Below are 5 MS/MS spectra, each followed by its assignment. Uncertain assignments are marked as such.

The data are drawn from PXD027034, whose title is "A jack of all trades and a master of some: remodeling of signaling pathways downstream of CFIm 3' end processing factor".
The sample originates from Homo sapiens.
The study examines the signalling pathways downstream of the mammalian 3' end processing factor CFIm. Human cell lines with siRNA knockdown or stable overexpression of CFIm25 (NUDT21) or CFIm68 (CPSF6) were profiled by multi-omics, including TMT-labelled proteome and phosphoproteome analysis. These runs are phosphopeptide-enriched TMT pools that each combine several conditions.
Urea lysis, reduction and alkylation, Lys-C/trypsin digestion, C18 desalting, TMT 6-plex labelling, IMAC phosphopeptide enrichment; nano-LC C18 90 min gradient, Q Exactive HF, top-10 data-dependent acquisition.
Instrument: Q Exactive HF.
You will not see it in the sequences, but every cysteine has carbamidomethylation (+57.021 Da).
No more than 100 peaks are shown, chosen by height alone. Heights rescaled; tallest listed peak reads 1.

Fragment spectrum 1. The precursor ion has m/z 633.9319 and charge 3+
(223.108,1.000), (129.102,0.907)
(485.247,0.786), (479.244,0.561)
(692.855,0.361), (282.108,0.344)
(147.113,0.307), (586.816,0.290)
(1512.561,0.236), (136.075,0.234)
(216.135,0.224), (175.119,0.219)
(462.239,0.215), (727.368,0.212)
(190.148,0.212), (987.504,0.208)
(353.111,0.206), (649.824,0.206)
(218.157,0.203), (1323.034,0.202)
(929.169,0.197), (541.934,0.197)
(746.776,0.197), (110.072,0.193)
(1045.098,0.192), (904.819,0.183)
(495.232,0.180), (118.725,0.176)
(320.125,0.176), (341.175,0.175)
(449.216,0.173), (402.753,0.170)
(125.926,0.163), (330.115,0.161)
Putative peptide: not identified

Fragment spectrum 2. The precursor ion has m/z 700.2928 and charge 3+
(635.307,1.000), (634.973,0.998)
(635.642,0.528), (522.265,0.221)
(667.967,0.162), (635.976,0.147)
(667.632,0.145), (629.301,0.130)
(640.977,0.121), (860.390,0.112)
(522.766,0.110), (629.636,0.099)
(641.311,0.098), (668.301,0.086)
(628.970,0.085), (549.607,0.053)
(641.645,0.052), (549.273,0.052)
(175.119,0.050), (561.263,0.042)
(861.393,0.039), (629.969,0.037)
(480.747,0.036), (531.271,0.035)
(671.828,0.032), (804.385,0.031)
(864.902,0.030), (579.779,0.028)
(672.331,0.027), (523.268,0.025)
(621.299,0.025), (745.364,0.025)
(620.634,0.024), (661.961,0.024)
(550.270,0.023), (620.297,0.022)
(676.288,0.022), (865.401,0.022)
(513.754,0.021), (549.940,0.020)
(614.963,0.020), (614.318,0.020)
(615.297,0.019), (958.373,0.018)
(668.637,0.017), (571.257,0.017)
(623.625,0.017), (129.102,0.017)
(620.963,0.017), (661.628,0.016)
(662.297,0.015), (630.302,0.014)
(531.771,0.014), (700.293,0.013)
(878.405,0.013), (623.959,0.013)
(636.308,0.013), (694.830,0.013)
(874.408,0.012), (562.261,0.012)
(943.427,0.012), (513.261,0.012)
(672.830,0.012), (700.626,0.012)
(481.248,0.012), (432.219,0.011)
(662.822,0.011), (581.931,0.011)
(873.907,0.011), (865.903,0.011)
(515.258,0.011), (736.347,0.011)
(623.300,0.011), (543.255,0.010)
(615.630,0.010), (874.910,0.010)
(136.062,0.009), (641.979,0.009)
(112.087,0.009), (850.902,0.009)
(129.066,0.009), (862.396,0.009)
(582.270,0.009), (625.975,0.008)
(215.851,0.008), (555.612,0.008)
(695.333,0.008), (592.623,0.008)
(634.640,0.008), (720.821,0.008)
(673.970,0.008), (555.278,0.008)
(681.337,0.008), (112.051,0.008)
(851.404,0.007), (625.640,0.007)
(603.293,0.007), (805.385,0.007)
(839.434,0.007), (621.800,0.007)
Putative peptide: AGETRFT[Phospho]DT[Phospho]RKDEQER, probability 75% or AGET[Phospho]RFTDT[Phospho]RKDEQER, probability 20%
Protein: Elongation factor 2 (EEF2, P13639)
Species: Homo sapiens
Matched peaks, assuming the first:
m/z 112.087: Imm-R-NH3
m/z 129.066: b2
m/z 175.119: y1
m/z 432.219: y3
m/z 480.747: y7²⁺
m/z 481.248: y7²⁺+i
m/z 515.258: b5
m/z 522.265: y8-H3PO4²⁺
m/z 522.766: y8-H3PO4²⁺+i
m/z 523.268: y8-H3PO4²⁺+2i
m/z 543.255: y4-H2O
m/z 561.263: y4
m/z 562.261: y4+i
m/z 571.257: y8²⁺
m/z 579.779: y9-H3PO4²⁺
m/z 667.632: precursor-H3PO4³⁺
m/z 667.967: precursor-H3PO4³⁺+i
m/z 668.301: precursor-H3PO4³⁺+2i
m/z 668.637: precursor-H3PO4³⁺+3i
m/z 676.288: y5
m/z 700.293: precursor³⁺
m/z 700.626: precursor³⁺+i
m/z 720.821: b12-H3PO4²⁺
m/z 745.364: b7-H3PO4
m/z 804.385: y6
m/z 805.385: y6+i
m/z 860.390: b8-H3PO4
m/z 861.393: b8-H3PO4+i
m/z 862.396: b8-H3PO4+2i
m/z 958.373: b8

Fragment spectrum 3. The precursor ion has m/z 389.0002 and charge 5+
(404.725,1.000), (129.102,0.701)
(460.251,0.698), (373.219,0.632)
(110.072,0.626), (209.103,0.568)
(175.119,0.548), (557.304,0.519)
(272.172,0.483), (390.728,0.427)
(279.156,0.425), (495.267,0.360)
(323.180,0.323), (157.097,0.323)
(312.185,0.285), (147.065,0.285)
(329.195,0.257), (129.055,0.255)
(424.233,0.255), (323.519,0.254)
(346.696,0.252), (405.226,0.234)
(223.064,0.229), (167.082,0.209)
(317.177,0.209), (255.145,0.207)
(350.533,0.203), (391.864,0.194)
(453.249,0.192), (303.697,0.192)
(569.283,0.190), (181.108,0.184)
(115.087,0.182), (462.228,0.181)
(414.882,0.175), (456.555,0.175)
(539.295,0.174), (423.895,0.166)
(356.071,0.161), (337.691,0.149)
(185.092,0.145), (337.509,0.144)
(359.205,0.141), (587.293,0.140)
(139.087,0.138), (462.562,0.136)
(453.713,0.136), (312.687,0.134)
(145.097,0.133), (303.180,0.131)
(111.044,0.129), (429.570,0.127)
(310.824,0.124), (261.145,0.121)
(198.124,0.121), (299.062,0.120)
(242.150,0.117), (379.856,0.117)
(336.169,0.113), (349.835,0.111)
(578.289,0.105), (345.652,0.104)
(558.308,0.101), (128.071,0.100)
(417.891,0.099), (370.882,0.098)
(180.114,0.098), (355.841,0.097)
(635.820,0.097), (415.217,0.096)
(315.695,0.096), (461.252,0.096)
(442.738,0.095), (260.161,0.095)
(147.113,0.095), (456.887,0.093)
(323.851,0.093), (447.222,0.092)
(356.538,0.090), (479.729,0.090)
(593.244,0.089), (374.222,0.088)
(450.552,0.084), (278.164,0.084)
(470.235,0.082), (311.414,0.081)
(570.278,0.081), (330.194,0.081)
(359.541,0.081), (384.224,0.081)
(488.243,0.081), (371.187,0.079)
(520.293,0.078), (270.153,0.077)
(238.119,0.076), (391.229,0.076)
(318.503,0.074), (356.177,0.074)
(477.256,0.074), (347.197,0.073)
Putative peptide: HATGKKS[Phospho]PAKSPNPSTPR, probability 95%
Molecular formula: C79H134N27O28P
Precursor mass error: +0.9 ppm
Protein: Ribosomal L1 domain-containing protein 1 (RSL1D1, O76021)
Species: Homo sapiens
Matched peaks:
m/z 110.072: Imm-H
m/z 175.119: y1
m/z 181.108: a2
m/z 209.103: b2
m/z 255.145: y2-NH3
m/z 270.153: y5-H2O²⁺
m/z 272.172: y2
m/z 279.156: y5²⁺
m/z 303.180: b6-H2O²⁺
m/z 312.185: b6²⁺
m/z 312.687: b6²⁺+i
m/z 346.696: b7-H3PO4²⁺
m/z 347.197: b7-H3PO4²⁺+i
m/z 373.219: y3
m/z 374.222: y3+i
m/z 384.224: int(PAKS)
m/z 391.864: b11³⁺
m/z 460.251: y4
m/z 461.252: y4+i
m/z 462.228: b13³⁺
m/z 462.562: b13³⁺+i
m/z 477.256: b5-H2O
m/z 479.729: b9²⁺
m/z 495.267: b5
m/z 539.295: y5-H2O
m/z 557.304: y5
m/z 558.308: y5+i
m/z 587.293: b11²⁺
m/z 635.820: b12²⁺

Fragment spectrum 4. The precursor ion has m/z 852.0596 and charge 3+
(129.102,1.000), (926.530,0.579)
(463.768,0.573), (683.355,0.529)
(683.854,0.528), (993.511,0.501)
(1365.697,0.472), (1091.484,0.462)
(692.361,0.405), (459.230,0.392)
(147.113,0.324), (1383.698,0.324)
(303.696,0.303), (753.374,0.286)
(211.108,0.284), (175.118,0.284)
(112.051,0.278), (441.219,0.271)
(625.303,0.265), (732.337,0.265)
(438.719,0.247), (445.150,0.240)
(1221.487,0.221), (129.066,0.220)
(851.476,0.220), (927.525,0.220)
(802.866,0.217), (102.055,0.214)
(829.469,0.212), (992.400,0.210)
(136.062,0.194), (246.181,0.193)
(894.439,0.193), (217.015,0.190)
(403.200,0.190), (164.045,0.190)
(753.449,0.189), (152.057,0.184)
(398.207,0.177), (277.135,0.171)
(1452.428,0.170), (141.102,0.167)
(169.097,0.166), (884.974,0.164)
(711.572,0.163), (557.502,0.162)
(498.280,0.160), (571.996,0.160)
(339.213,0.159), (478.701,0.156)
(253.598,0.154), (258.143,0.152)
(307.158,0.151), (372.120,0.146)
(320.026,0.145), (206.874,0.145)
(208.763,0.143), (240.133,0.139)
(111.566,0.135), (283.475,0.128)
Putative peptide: not identified

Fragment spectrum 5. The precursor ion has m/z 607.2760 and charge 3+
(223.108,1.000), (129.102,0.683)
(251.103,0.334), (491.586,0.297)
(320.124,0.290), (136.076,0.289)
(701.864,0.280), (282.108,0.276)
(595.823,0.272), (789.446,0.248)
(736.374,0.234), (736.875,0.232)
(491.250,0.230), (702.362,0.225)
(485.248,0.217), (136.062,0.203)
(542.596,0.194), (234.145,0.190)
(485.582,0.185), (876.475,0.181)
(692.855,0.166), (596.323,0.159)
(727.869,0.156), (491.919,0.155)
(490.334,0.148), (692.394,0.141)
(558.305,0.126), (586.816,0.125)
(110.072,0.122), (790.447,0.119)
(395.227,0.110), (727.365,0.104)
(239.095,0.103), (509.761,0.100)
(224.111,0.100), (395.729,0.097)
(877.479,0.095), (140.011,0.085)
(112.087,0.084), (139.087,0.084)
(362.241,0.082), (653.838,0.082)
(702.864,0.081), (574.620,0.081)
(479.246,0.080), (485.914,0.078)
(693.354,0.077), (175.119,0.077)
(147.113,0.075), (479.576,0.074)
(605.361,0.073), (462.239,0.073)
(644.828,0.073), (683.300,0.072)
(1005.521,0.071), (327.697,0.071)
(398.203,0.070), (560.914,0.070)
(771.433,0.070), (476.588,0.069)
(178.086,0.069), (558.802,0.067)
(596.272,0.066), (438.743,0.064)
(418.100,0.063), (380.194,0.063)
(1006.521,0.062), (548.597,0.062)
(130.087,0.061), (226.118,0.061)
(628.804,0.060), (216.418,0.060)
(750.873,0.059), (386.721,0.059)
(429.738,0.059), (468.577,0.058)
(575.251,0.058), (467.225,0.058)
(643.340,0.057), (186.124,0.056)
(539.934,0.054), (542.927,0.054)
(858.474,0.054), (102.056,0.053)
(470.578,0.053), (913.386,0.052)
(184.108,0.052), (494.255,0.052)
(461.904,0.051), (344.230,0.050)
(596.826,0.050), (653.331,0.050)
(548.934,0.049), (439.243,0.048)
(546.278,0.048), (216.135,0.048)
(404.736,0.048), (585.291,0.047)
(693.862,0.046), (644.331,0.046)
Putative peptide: SYS[Phospho]PDGKESPSDKKSK, probability 98%
Molecular formula: C73H119N20O32P
Precursor mass error: +1.4 ppm
Protein: Matrin-3 (MATR3, P43243)
Species: Homo sapiens
Matched peaks:
m/z 102.056: Imm-E
m/z 129.102: y1-H2O
m/z 130.087: y1-NH3
m/z 136.076: Imm-Y
m/z 147.113: y1
m/z 186.124: int(GK)
m/z 216.135: y2-H2O
m/z 223.108: a2
m/z 224.111: a2+i
m/z 234.145: y2
m/z 251.103: b2
m/z 320.124: b3-H3PO4
m/z 344.230: y3-H2O
m/z 362.241: y3
m/z 395.227: y7²⁺
m/z 395.729: y7²⁺+i
m/z 398.203: int(PDGK)
m/z 418.100: b3
m/z 429.738: y8-H2O²⁺
m/z 438.743: y8²⁺
m/z 439.243: y8²⁺+i
m/z 490.334: y4
m/z 494.255: y9-H2O²⁺
m/z 558.305: y10-H2O²⁺
m/z 558.802: y10-H2O²⁺+i
m/z 574.620: precursor-H3PO4³⁺
m/z 586.816: y11-H2O²⁺
m/z 595.823: y11²⁺
m/z 596.323: y11²⁺+i
m/z 596.826: y11²⁺+2i
m/z 605.361: y5
m/z 643.340: int(PSDKKS)
m/z 644.331: y12-H2O²⁺
m/z 644.828: y12-NH3²⁺
m/z 653.331: y12²⁺
m/z 692.394: y6
m/z 692.855: y13-H2O²⁺
m/z 693.354: y13-H2O²⁺+i
m/z 693.862: y13-H2O²⁺+2i
m/z 701.864: y13²⁺
m/z 702.362: y13²⁺+i
m/z 702.864: y13²⁺+2i
m/z 736.374: y14-H3PO4²⁺
m/z 736.875: y14-H3PO4²⁺+i
m/z 771.433: y7-H2O
m/z 789.446: y7
m/z 790.447: y7+i
m/z 858.474: y8-H2O
m/z 876.475: y8
m/z 877.479: y8+i
m/z 1005.521: y9
m/z 1006.521: y9+i